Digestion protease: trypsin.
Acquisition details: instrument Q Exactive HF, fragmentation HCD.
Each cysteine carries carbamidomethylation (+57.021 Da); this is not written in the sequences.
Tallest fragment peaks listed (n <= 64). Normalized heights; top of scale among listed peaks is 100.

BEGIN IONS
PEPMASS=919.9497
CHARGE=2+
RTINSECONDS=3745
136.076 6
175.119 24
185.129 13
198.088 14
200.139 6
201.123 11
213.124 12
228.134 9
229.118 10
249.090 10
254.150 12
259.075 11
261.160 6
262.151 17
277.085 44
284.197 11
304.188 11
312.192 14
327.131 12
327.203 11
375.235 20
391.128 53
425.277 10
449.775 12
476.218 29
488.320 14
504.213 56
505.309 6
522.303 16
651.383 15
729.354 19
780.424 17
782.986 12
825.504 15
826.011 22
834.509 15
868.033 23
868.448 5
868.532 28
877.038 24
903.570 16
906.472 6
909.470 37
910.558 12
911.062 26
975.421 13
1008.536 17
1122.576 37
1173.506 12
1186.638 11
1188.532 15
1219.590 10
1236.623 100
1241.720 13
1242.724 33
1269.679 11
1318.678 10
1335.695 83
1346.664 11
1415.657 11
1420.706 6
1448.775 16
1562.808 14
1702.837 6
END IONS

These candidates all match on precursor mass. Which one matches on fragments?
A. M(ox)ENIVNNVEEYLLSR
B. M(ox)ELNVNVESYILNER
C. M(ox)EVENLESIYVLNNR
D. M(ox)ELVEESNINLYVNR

Result: A, M(ox)ENIVNNVEEYLLSR. Matching the b and y ions to the spectrum gives 17 for A, 7 for B, 3 for C and 3 for D.

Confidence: 99%
Peak labels:
  136.076 Y immonium
  175.119 y1+
  200.139 internal NI-CO
  201.123 internal LS
  228.134 internal NI
  229.118 internal VE
  249.090 a2+
  259.075 b2-H2O+
  262.151 y2+
  277.085 b2+
  327.131 b3-CH4SO+
  327.203 internal NIV
  375.235 y3+
  391.128 b3+
  476.218 a4+
  488.320 y4+
  504.213 b4+
  651.383 y5+
  780.424 y6+
  909.470 y7+
  1008.536 y8+
  1122.576 y9+
  1188.532 b10+
  1219.590 y10-NH3+
  1236.623 y10+
  1335.695 y11+
  1448.775 y12+
  1562.808 y13+